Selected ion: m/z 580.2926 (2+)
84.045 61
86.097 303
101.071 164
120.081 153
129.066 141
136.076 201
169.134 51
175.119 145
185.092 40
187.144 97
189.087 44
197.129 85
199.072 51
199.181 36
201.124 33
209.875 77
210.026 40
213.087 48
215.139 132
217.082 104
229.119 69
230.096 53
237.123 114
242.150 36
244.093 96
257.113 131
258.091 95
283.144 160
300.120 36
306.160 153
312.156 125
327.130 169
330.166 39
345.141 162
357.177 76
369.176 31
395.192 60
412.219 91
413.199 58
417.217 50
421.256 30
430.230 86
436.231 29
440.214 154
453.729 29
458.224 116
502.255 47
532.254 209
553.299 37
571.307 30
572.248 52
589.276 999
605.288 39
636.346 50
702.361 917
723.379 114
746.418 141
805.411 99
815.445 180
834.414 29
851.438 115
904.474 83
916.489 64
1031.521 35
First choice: GADTLLGPEMR
Conf.: confident
Mods: none
Chemical formula: C48H82N14O17S
Calculated mass: 1158.5703 Da
Precursor error: +0.3 ppm
Intensity explained: 66%
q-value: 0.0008
Source protein: Carbamoyl phosphate synthase large chain (carB, Q55756)
Position in protein: 910-920
Species: Synechocystis sp.
Measured neutral mass: 1158.571 Da
Termini: one end was not made by the enzyme
Annotation: imm(E-H2O) (84.045); imm(L/I) (86.097); a(2) (101.071); b(2) (129.066); y(1) (175.119); internal TL-CO (187.144); internal DT-CO (189.087); internal TL-H2O (197.129); internal DT-H2O (199.072); internal TL (215.139); internal DT (217.082); b(3) (244.093); y(2) (306.160); internal DTL-H2O (312.156); b(4)-H2O (327.130); internal DTL (330.166); b(4) (345.141); a(5) (430.230); b(5)-H2O (440.214); b(5) (458.224); y(4) (532.254); b(6)-H2O (553.299); b(6) (571.307); y(5)-NH3 (572.248); y(5) (589.276); y(6) (702.361); y(7) (815.445); y(8) (916.489); y(9) (1031.521)

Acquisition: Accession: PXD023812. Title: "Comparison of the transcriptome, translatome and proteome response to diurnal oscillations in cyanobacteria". Biological source: Synechocystis sp. PCC 6803 substr. GT-I. The enzyme used for digestion was trypsin. Spectra were recorded on Q Exactive HF using HCD fragmentation.